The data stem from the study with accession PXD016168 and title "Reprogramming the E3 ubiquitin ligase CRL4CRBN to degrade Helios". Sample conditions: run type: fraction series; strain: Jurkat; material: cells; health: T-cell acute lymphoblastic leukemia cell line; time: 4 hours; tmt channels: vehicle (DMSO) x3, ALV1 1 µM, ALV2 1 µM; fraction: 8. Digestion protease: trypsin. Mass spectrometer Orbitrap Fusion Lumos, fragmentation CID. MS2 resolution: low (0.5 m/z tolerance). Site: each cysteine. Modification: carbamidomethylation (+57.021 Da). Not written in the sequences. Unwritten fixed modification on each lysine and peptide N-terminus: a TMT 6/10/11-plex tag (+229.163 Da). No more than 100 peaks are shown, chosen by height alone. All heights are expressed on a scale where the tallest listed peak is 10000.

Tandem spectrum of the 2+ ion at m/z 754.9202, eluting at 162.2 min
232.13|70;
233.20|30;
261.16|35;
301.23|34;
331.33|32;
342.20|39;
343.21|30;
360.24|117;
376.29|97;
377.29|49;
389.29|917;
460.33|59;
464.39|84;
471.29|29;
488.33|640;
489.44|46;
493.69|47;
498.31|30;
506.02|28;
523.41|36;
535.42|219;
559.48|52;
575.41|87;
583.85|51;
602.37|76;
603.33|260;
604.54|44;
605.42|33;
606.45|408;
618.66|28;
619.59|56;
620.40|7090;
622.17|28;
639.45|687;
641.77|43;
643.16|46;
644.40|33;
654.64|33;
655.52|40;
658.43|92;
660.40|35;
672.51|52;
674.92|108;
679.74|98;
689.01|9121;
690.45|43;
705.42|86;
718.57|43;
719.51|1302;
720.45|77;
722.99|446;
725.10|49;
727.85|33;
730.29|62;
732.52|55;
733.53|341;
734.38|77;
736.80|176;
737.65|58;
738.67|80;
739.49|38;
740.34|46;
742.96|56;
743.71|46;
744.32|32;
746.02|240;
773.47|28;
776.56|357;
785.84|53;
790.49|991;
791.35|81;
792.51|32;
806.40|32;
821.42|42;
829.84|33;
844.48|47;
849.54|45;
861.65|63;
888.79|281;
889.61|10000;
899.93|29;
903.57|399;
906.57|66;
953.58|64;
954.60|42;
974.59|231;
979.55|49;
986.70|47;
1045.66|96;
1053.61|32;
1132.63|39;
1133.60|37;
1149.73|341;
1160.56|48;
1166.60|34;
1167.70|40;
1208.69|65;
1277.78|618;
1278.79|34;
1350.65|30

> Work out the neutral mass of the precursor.
M = (m/z − 1.00728) × 2 = 1507.826 Da.

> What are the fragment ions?
m/z 620.40: y(5)
m/z 733.53: y(6) +L
m/z 790.49: y(7) +G
m/z 903.57: y(8) +L
m/z 974.59: y(9) +A
m/z 535.42: b(3) +AYA
m/z 606.45: b(4) +A
m/z 719.51: b(5) +L
m/z 776.56: b(6) +G
m/z 889.61: b(7) +L
m/z 1149.73: b(9) +PY
m/z 1277.78: b(10) +Q
m/z 603.33: y(5)-NH3
m/z 746.02: parent-H2O^2+
m/z 720.45: b(5) M+1
m/z 734.38: y(6) M+1
m/z 791.35: y(7) M+1
m/z 1278.79: b(10) M+1

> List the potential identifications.
#1 AYAALGLPYQVN 99%

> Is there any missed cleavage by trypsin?
No.